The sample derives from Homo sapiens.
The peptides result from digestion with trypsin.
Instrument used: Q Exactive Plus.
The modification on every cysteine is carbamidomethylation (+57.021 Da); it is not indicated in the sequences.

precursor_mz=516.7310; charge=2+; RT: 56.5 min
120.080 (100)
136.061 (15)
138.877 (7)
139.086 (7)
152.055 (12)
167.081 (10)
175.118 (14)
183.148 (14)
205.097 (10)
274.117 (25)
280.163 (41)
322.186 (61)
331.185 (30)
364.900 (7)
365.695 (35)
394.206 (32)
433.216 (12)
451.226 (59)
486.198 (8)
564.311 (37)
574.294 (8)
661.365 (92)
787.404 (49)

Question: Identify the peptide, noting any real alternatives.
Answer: FGS(ph)PLEFR 0.99

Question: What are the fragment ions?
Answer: {"120.080": "immonium F", "175.118": "y1", "205.097": "b2", "274.117": "b3-H3PO4", "322.186": "y2", "331.185": "y5++", "365.695": "y6-H3PO4++", "394.206": "y7-H3PO4++", "433.216": "y3-H2O", "451.226": "y3", "564.311": "y4", "661.365": "y5", "787.404": "y7-H3PO4"}

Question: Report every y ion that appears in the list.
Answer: y1, y2, y3, y4 and y5.

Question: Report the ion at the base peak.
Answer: What appears at m/z 120.080 is immonium F, namely the immonium ion of phenylalanine.

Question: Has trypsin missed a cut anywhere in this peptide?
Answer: No site was missed.

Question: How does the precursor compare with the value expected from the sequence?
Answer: From the calculated m/z, 516.7312, an error of -0.3 ppm follows.